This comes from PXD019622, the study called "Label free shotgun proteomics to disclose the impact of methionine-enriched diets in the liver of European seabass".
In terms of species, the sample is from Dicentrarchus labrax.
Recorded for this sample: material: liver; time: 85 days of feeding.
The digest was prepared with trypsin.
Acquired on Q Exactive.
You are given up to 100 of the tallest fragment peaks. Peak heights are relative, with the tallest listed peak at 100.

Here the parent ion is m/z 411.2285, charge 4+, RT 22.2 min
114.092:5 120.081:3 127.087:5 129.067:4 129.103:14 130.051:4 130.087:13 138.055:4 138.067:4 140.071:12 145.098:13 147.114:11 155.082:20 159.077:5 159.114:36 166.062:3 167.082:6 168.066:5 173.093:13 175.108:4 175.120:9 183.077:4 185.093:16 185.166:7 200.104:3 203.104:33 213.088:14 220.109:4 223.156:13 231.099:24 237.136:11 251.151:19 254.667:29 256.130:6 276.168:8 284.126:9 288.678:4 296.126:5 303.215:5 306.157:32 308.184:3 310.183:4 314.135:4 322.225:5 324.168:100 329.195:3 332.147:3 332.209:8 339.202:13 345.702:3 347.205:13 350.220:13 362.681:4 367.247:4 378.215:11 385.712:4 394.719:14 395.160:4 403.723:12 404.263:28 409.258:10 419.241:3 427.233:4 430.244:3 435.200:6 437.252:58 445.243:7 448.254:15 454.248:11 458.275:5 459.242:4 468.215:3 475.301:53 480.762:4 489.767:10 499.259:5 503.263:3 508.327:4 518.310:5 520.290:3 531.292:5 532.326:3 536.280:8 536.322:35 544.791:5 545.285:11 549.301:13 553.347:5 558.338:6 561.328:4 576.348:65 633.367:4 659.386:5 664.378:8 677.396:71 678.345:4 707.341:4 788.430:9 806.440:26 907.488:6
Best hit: SVHIVQATETTATRK
ID confidence: 0.99
Intensity explained: 75%; Species: Dicentrarchus labrax; Neutral mass: 1640.885 Da; Residues the ladder does not order: S1-H3
Fragment matches: 129.103 is y1-H2O, 130.087 is y1-NH3, 145.098 is int(AT-CO), 147.114 is y1, 155.082 is int(AT-H2O), 159.114 is a2, 173.093 is int(AT), 175.108 is int(TT-CO), 185.093 is int(TT-H2O), 200.104 is int(QA), 203.104 is int(TT), 213.088 is int(TE-H2O), 223.156 is int(HI-CO), 231.099 is int(TE), 237.136 is int(VH), 251.151 is int(HI), 288.678 is y5(2+), 303.215 is y2, 306.157 is b3-H2O, 314.135 is int(TET-H2O), 324.168 is b3, 329.195 is int(ATR), 332.147 is int(TET), 339.202 is y6(2+), 350.220 is int(VHI), 394.719 is y7-H2O(2+), 403.723 is y7(2+), 404.263 is y3, 409.258 is a4, 419.241 is b4-H2O, 430.244 is int(TATR), 437.252 is b4, 445.243 is y8-H2O(2+), 454.248 is y8(2+), 458.275 is y4-NH3, 475.301 is y4, 480.762 is y9-H2O(2+), 489.767 is y9(2+), 508.327 is a5, 518.310 is b5-H2O, 536.322 is b5, 544.791 is y10-H2O(2+), 545.285 is y10-NH3(2+), 558.338 is y5-H2O, 576.348 is y5, 659.386 is y6-H2O, 664.378 is b6, 677.396 is y6, 788.430 is y7-H2O, 806.440 is y7, 907.488 is y8